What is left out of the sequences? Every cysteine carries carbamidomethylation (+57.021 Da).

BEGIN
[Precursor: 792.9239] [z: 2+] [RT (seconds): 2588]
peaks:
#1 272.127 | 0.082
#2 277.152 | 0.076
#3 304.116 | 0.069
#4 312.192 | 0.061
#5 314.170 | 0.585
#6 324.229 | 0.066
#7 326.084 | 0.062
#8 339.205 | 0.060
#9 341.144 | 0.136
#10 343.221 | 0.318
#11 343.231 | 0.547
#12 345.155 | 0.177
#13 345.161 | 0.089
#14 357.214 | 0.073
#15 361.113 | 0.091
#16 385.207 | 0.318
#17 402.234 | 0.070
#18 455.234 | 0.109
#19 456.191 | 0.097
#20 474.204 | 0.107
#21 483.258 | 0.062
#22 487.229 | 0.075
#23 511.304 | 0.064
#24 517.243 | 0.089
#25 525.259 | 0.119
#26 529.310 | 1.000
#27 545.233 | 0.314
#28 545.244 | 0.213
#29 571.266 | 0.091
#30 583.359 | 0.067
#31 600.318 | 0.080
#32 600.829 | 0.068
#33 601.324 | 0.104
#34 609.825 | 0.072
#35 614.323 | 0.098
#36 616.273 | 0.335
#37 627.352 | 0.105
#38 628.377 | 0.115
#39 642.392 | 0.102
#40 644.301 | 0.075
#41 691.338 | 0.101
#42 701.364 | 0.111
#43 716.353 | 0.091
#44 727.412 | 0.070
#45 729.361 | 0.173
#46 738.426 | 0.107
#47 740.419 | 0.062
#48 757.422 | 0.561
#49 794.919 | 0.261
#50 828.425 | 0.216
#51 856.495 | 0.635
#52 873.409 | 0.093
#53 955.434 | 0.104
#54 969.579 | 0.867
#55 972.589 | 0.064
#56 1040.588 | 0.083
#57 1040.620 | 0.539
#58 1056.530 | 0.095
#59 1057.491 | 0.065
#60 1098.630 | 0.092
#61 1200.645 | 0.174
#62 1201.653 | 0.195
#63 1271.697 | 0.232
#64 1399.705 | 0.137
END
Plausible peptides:
* LAEACALVEVWPVK: 99%
Elemental formula: C73H117N17O20S
Calculated monoisotopic mass: 1583.8382 Da
Cleavages seen: 9 of 13
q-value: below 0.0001
Protein match: Methylcrotonyl-CoA carboxylase biotin-containing subunit (CCNA_02250, A0A0H3C9X8)
Residues: 407-420
Peak identities: y3 343.231, y4 529.310, y5 628.377, y6 757.422, y7 856.495, y8 969.579, y9 1040.620, y10 1200.645, y10++ 600.829, y11 1271.697, b3 314.170, b4 385.207, b5 545.244, b6 616.273, b7 729.361, b8 828.425, b10 1056.530, y4-H2O 511.304, y11-H2O++ 627.352, a4 357.214, a5 517.243, a7 701.364, int(CAL) 345.161, y10 M+1 1201.653

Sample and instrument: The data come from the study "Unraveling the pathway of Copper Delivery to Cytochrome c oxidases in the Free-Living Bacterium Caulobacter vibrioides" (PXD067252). The sample was sourced from Caulobacter vibrioides NA1000. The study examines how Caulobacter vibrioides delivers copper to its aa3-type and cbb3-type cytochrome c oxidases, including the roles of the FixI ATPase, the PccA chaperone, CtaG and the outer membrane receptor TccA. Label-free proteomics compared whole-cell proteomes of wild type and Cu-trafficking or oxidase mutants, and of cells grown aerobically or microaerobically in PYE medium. Sample conditions: strain: NA1000; material: whole cells. Enzyme used for proteolysis: trypsin. Which instrument? timsTOF Pro.